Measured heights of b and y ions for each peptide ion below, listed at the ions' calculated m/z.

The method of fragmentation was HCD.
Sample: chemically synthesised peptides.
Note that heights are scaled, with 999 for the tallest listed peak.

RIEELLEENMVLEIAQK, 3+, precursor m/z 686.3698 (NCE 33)
147.113;120 y1+
275.171;160 y2+
346.208;380 y3+
377.727;50 b6++
399.235;70 b3+
442.248;70 b7++
459.293;300 y4+
506.769;50 b8++
528.278;290 b4+
563.791;60 b9++
588.335;350 y5+
629.311;270 b10++
641.362;729 b5+
678.845;20 b11++
701.419;999 y6+
754.446;729 b6+
800.488;559 y7+
883.488;629 b7+
931.528;150 y8+
1012.531;390 b8+
1045.571;110 y9+
1126.574;569 b9+
1174.614;50 y10+
1257.614;180 b10+
1356.683;40 b11+

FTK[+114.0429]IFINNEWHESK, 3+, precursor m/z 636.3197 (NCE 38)
147.113;300 y1+
234.145;390 y2+
249.123;180 b2+
363.187;260 y3+
408.188;30 y6++
465.209;50 y7++
491.261;300 b3+
500.246;999 y4+
604.345;240 b4+
686.326;579 y5+
751.414;230 b5+
815.368;230 y6+
864.498;40 b6+
929.411;270 y7+
1043.454;390 y8+
1156.538;130 y9+
1303.607;150 y10+

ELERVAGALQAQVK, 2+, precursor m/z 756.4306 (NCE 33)
147.113;699 y1+
243.134;70 b2+
246.181;709 y2+
372.177;20 b3+
374.240;210 y3+
413.725;180 b8++
445.277;380 y4+
470.267;250 b9++
528.278;170 b4+
534.296;509 b10++
569.814;360 b11++
570.846;160 y11++
573.336;140 y5+
627.346;120 b5+
633.844;80 b12++
635.367;60 y12++
683.378;110 b13++
686.420;90 y6+
691.909;140 y13++
698.383;290 b6+
755.405;150 b7+
757.457;40 y7+
814.478;170 y8+
826.442;839 b8+
885.515;160 y9+
939.526;999 b9+
984.584;100 y10+
1067.584;669 b10+
1138.621;769 b11+
1266.680;849 b12+
1269.727;30 y12+
1365.749;310 b13+

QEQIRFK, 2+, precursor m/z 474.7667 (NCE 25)
147.113;200 y1+
258.108;360 b2+
294.181;200 y2+
346.216;200 y5++
386.167;120 b3+
401.714;759 b6++
410.737;120 y6++
450.282;679 y3+
499.251;40 b4+
563.366;440 y4+
655.352;80 b5+
691.425;999 y5+
802.421;160 b6+
820.468;320 y6+

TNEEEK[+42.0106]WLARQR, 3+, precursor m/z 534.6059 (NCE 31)
175.119;50 y1+
216.098;160 b2+
265.662;20 y4++
322.204;20 y5++
345.140;20 b3+
415.243;100 y6++
500.296;220 y7++
564.817;450 y8++
629.339;519 y9++
693.860;999 y10++
750.881;270 y11++